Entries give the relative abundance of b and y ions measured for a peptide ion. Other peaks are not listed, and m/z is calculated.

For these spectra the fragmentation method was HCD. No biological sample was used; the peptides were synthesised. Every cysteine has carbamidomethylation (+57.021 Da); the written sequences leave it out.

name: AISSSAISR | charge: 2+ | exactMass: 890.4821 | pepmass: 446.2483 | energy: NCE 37
             MZ  norm. int. (%)      assignment
         175.12              15              y1
         185.13              22              b2
         262.15               7              y2
         272.16               5              b3
         359.19               2              b4
         375.24               6              y3
         446.27              10              y4
         533.30              24              y5
         620.34              22              y6
         707.37             100              y7
         820.45               1              y8
//

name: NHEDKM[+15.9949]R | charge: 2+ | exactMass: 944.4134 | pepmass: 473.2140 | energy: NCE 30
             MZ  norm. int. (%)      assignment
         175.12              17              y1
         252.11             100              b2
         322.15               4              y2
         381.15              15              b3
         416.19              84            y6++
         450.25              26              y3
         496.18              17              b4
         565.28              30              y4
         624.27               1              b5
         694.32              79              y5
         831.38               2              y6
//

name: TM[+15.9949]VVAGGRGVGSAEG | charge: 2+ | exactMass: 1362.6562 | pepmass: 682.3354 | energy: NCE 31
             MZ  norm. int. (%)      assignment
         205.08               3              y2
         249.09             100              b2
         348.16              68              b3
         363.15               2              y4
         447.23              18              b4
         518.26               6              b5
         644.82               3           b14++
         788.41               3              b8
         789.38              10              y9
         846.41              52             y10
         917.44              83             y11
         944.50              19             b10
        1001.52               3             b11
        1016.51              63             y12
        1088.55               5             b12
        1115.58              51             y13
        1159.59               5             b13
//

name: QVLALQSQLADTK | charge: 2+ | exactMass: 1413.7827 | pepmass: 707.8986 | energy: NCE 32
             MZ  norm. int. (%)      assignment
         147.11              15              y1
         228.13             100              b2
         248.16              77              y2
         341.22              45              b3
         363.19              35              y3
         412.26              29              b4
         434.22              45              y4
         445.73               2            y8++
         502.27               5            y9++
         525.34               7              b5
         547.31              35              y5
         594.34               2           y11++
         653.40               2              b6
         675.37              17              y6
         762.40              96              y7
         890.46              70              y8
        1003.54              73              y9
        1074.58              73             y10
        1187.66              81             y11
        1286.73               4             y12
//

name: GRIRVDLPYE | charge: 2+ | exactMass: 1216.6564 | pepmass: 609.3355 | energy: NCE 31
             MZ  norm. int. (%)      assignment
         148.06               4              y1
         214.13               4              b2
         311.12               9              y2
         349.21             100            b6++
         405.75              31            b7++
         408.18              42              y3
         454.28              10            b8++
         483.32               3              b4
         521.26              50              y4
         535.81              25            b9++
         582.38               1              b5
         697.41              50              b6
         810.49               4              b7
        1004.54               6              y8
//

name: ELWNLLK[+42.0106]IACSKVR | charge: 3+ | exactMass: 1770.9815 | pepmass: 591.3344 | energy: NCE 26
             MZ  norm. int. (%)      assignment
         175.12               3              y1
         243.13               9              b2
         274.19               2              y2
         325.18               5            y5++
         360.69               8            y6++
         417.24              10            y7++
         429.21               1              b3
         489.31               3              y4
         502.29              42            y8++
         558.83              85            y9++
         615.37              49           y10++
         649.35               8              y5
         656.34               1              b5
         672.40              98           y11++
         720.38              15              y6
         765.43             100           y12++
         821.98               3           y13++
         833.47              14              y7
        1003.57               7              y8
        1116.66               3              y9
//

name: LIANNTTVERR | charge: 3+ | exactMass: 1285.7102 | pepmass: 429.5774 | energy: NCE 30
             MZ  norm. int. (%)      assignment
         175.12               7              y1
         227.18               4              b2
         331.22               4              y2
         438.24               3            y7++
         495.26              10            y8++
         530.78             100            y9++
         587.32              28           y10++
         660.38               1              y5
//